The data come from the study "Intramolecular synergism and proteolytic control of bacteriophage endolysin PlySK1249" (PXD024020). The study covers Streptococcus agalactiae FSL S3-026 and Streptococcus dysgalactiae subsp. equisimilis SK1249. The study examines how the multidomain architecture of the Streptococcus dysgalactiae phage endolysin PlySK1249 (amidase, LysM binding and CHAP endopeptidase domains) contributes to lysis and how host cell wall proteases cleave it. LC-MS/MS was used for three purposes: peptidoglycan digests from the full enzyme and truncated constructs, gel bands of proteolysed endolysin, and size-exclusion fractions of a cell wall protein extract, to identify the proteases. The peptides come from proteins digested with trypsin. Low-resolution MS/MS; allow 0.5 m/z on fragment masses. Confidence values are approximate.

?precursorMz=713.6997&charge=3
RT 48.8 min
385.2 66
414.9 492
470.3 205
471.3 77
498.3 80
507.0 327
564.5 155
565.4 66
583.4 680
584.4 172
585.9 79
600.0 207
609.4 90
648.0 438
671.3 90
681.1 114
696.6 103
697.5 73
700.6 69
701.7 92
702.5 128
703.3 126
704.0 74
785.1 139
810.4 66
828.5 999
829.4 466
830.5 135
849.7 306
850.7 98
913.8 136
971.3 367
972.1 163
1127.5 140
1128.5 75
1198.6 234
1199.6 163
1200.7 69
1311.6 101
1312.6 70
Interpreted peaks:
828.5: y7
414.9: y7^2
785.1: y13^2
849.7: y14^2
913.8: y15^2
609.4: y15^3
971.3: y16^2
702.5: b6
1127.5: b9
1198.6: b10
600.0: b10^2
1311.6: b11
810.4: y7-18
507.0: y9^2 or b8^2
564.5: y10^2 or b9^2
829.4: y7 M+1
1128.5: b9 M+1
1199.6: b10 M+1
1312.6: b11 M+1
Candidate: VVDKEMYFDAIPERPTTK (99%)
PTMs: none
Elemental formula: C96H151N23O30S
Precursor error: +2.6 ppm
Bond coverage: 8 of 17
Measured neutral mass: 2138.077 Da
Residues whose order the peaks leave open: Y7-D9, P12-K18